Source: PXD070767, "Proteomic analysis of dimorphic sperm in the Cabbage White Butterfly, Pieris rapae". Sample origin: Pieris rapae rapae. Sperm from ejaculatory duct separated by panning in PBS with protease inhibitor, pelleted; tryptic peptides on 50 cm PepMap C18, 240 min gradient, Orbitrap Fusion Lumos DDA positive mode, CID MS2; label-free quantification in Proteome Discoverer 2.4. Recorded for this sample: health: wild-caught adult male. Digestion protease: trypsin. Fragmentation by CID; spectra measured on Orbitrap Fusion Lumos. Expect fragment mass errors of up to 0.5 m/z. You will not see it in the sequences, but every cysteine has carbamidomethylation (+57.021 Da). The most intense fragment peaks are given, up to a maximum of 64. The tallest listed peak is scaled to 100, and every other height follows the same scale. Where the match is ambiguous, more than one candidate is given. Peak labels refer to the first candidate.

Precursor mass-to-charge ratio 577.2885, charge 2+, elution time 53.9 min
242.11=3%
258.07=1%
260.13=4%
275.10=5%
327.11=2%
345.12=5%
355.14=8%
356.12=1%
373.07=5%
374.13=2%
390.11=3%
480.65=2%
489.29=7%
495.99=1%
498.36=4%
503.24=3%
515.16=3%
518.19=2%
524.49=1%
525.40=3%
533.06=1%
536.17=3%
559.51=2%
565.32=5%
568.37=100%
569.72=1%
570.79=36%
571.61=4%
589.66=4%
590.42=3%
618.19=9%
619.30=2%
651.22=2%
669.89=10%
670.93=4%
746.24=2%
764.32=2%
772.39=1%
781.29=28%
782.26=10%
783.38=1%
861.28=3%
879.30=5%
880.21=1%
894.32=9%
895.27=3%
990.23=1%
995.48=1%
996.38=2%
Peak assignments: b3-H2O 242.11, b3 260.13, y2 275.10, a4 345.12, b4-H2O 355.14, b4-H2O iso1 356.12, y3 390.11, y8^2 498.36, y4 503.24, b5-H2O 518.19, b5 536.17, parent-H2O^2 568.37, y5 618.19, y5 iso1 619.30, b6 651.22, b7-H2O 746.24, y6 781.29, y6 iso1 782.26, b8-H2O 861.28, b8 879.30, b8 iso1 880.21, y7 894.32, y7 iso1 895.27
Best candidate: TGTIYDLDQK
Reliability: very strong
Also possible: none
PTMs: none | Calculated mass: 1152.5663 Da | Share of listed intensity explained: 67% | Bonds covered: 7 of 9 | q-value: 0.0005 | Protein match: Uncharacterized protein (PMACD_LOCUS11718, A0A821VHF1) | Location: 47-56 | Measured neutral mass: 1152.562 Da